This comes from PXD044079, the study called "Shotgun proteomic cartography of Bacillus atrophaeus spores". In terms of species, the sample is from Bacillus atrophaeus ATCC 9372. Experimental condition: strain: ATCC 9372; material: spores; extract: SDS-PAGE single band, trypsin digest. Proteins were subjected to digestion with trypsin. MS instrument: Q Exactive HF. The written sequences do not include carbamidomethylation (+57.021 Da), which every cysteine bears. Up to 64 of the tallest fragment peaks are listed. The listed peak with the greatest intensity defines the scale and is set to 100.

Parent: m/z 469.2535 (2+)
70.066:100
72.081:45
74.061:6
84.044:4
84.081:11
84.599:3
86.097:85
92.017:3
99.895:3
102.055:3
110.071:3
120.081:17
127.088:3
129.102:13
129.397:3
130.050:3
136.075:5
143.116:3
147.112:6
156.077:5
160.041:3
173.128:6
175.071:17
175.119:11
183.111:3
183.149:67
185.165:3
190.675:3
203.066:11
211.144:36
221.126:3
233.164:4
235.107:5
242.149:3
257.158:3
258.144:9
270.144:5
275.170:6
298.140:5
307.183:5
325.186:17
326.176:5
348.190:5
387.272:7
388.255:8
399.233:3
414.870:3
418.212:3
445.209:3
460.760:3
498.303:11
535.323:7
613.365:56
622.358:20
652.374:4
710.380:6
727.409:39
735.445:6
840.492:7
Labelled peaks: 147.112 y1 | 275.170 y2 | 388.255 y3 | 535.323 y4 | 622.358 y5 | 735.445 y6 | 203.066 b2 | 129.102 y1-H2O | 257.158 y2-H2O | 258.144 y2-NH3 | 298.140 b3-H2O | 175.071 a2 | 348.190 internal LSF | 84.044 Imm-Q-NH3 | 84.081 Imm-K-NH3 | 86.097 Imm-L/I | 120.081 Imm-F
Shortlist:
* DSLSFLQK: very high
PTMs: none
Formula: C42H68N10O14
Calculated mass: 936.4916 Da
Mass error: +0.9 ppm
Cleavages seen: 6 of 7
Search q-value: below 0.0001
Protein: Aminomethyltransferase (gcvT, A0ABN3ZFM5)
Taxon: Bacillus atrophaeus
Measured neutral mass: 936.492 Da
Order not shown by the fragments: D1-S2